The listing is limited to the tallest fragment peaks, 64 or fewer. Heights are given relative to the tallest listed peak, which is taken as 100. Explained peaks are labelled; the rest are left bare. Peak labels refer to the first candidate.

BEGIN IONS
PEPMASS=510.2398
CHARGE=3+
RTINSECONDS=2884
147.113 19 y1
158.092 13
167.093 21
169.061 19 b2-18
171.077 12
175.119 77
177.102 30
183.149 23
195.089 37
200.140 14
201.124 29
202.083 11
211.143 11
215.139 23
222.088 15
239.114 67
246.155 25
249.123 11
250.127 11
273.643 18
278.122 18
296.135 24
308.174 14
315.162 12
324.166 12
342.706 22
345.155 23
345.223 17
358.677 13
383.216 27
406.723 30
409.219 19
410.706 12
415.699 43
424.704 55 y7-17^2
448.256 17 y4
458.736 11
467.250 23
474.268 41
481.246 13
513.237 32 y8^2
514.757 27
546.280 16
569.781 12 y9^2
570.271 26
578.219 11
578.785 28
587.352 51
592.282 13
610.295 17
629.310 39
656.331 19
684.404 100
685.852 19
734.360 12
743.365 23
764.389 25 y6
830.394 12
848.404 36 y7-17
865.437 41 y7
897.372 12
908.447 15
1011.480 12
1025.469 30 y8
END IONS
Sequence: EGGFIC[+57.0215]TC[+57.0215]RPGFK [99%]
Chemical formula: C66H101N19O19S2
Calculated monoisotopic mass: 1527.6963 Da
Precursor mass error: +0.9 ppm
Bonds covered: 6 of 12
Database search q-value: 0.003
From protein: Low-density lipoprotein receptor-related protein 2 (LRP2, F6ZGI6)
Organism: Equus caballus
Measured neutral mass: 1527.698 Da
Order not shown by the fragments: E1-F4, C8-R9, P10-F12
Probable second peptide in the scan: THGIHTSNIVDLTQTDRC[+57.0215]LHAR (5+), giving y1 (175.12), b2 (239.11), y2 (246.16), b3 (296.14), y3 (383.22), b4 (409.22), b5 (546.28), y5 (656.33), b7 (734.36)

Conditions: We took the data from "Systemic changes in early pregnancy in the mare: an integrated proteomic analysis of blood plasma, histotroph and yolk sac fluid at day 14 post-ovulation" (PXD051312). Origin (species): Equus caballus. Protein digestion was performed with trypsin. How were the ions fragmented? By HCD.